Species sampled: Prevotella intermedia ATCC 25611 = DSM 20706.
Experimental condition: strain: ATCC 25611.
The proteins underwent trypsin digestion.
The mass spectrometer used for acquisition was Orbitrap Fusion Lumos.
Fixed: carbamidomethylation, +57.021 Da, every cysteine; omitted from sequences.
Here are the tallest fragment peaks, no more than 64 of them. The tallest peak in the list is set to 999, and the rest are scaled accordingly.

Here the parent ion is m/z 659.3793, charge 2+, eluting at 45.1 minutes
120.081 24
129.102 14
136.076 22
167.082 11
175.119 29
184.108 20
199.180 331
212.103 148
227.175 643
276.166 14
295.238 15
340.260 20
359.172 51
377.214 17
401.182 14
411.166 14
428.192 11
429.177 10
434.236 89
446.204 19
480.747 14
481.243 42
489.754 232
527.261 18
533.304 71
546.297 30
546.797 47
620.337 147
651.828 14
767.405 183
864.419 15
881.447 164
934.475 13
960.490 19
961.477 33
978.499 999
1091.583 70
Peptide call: LLIPNFSVGTTR
Conf.: 99%
Modifications: none; Error: -0.9 ppm; Bonds covered: 10 of 11; Measured neutral mass: 1316.744 Da
What each peak is: 175.119 -> y1, 276.166 -> y2, 377.214 -> y3, 434.236 -> y4, 533.304 -> y5, 620.337 -> y6, 767.405 -> y7, 881.447 -> y8, 978.499 -> y9, 489.754 -> y9 2+, 1091.583 -> y10, 546.297 -> y10 2+, 227.175 -> b2, 340.260 -> b3, 864.419 -> y8-NH3, 960.490 -> y9-H2O, 961.477 -> y9-NH3, 480.747 -> y9-H2O 2+, 481.243 -> y9-NH3 2+, 199.180 -> a2, 184.108 -> int(PN-CO), 212.103 -> int(PN), 359.172 -> int(PNF), 446.204 -> int(PNFS), 120.081 -> Imm-F